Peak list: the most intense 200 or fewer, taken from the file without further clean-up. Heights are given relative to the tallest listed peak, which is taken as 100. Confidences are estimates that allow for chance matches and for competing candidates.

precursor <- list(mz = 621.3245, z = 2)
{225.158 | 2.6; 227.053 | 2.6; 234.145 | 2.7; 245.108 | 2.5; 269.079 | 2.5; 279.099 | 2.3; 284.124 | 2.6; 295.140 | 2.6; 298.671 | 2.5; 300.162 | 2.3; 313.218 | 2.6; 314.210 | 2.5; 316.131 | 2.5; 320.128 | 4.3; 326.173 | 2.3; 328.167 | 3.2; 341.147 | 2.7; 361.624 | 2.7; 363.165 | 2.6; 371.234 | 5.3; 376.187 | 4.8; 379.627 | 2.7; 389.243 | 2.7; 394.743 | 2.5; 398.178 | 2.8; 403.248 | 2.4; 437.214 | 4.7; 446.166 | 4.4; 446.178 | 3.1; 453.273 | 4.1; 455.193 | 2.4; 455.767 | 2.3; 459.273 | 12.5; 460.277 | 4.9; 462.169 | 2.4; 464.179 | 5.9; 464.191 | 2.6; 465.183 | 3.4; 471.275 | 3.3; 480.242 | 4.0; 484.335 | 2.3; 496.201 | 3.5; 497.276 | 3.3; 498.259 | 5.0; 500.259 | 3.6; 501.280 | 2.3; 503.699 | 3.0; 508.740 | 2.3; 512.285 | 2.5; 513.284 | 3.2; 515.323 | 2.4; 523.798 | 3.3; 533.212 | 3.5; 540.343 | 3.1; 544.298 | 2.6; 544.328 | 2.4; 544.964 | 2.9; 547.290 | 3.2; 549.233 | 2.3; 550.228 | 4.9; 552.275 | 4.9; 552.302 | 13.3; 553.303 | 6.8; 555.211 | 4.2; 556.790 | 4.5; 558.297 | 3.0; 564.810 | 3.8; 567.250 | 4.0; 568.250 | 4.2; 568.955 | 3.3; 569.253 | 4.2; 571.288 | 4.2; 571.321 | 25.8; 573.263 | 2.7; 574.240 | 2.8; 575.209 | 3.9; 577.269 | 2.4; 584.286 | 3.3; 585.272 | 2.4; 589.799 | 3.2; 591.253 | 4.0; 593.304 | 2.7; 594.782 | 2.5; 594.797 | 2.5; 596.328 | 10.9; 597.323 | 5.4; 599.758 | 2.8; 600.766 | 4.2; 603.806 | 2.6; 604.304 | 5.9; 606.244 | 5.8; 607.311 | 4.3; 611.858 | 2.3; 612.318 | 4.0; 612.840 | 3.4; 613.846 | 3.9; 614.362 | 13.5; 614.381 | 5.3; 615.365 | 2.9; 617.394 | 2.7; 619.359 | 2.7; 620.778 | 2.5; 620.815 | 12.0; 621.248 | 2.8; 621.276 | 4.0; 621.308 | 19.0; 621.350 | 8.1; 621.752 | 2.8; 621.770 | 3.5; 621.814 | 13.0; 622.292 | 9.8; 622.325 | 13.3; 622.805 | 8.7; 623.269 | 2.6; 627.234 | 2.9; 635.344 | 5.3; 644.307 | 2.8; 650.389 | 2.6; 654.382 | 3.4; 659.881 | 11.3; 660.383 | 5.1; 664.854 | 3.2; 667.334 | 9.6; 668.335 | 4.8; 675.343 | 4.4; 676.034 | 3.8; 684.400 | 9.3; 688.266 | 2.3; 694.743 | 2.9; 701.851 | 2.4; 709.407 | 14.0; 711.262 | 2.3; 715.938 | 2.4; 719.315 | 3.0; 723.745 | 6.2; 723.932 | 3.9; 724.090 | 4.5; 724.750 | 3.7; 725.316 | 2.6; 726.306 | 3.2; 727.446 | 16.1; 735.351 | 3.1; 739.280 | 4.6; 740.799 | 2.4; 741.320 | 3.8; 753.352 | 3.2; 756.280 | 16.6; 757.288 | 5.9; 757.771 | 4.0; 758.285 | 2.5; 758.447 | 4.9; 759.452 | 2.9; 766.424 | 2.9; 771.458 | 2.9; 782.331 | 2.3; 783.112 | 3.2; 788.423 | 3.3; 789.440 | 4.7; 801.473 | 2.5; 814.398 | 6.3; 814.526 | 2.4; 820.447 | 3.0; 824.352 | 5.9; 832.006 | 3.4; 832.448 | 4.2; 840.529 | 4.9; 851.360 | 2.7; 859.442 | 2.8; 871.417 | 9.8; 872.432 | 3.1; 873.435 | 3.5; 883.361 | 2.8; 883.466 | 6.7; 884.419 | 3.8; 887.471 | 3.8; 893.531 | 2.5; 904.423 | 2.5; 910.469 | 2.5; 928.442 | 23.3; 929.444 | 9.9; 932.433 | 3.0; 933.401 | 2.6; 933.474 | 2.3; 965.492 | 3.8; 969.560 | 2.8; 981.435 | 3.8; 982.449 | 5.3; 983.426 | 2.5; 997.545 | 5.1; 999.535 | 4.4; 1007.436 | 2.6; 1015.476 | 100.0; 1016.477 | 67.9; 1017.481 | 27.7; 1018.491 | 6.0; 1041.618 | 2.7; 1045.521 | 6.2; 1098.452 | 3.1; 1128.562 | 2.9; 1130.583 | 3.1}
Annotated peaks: y3 +ELK (389.243); y4 +Y (552.302); y5 +D (667.334); y6 +F (814.398); y7 +G (871.417); y8 +G (928.442); y9 +S (1015.476); y10 +I (1128.562); b3 +LIS (314.210); b4 +G (371.234); b9 (982.449); precursor-H2O++ (612.318); int(FDYE) (555.211); y4 isotope (553.303); y5 isotope (668.335); y8 isotope (929.444); y9 isotope (1016.477); y9 2nd isotope (1017.481); y9 3rd isotope (1018.491)
Possible peptides:
#1 LISGGFDYELK, 0.99
Calculated monoisotopic mass: 1240.6340 Da | Share of listed intensity explained: 29% | Backbone bonds with an ion: 9 of 10 | Residues whose order the peaks leave open: L10-K11

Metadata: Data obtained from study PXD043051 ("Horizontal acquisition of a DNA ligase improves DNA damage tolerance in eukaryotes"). The origin of the sample is Adineta vaga. Recorded for this sample: material: whole animal soluble protein extract. The protease here was trypsin. The spectra were recorded on timsTOF Pro.